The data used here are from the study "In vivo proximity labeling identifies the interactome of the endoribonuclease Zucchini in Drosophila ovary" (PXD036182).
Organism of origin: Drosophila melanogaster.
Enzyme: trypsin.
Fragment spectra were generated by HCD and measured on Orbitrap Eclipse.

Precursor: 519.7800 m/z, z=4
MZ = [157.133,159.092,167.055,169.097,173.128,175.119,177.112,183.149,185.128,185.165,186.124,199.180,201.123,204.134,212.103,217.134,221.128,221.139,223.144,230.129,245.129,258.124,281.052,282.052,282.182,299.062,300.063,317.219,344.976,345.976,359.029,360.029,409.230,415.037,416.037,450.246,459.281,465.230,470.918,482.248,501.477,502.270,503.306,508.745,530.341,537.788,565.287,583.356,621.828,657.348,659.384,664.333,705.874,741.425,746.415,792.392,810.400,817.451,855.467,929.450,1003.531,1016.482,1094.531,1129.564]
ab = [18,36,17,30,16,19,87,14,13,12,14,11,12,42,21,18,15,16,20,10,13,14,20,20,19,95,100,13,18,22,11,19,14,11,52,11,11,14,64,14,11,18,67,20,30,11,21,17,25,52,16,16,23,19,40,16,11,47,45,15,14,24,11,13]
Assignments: 530.341 y5 | 659.384 y6 +E | 746.415 y7 +S | 817.451 y8 +A | 409.230 y8++ | 1003.531 y9 +W | 502.270 y9++ | 537.788 y10++ +A | 185.128 b2 +AL | 583.356 b5 +RLE | 741.425 b7 +TG | 855.467 b8 +N | 157.133 a2 | 159.092 W immonium
Peptide: ALRLETGNFAWASEGVARK
ID confidence: high
Molecular formula: C92H146N28O27; Theoretical neutral mass: 2075.0912 Da; Intensity explained: 22%; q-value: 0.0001; From protein: Small ribosomal subunit protein eS8 (RpS8, Q8MLY8); Neutral mass: 2075.091 Da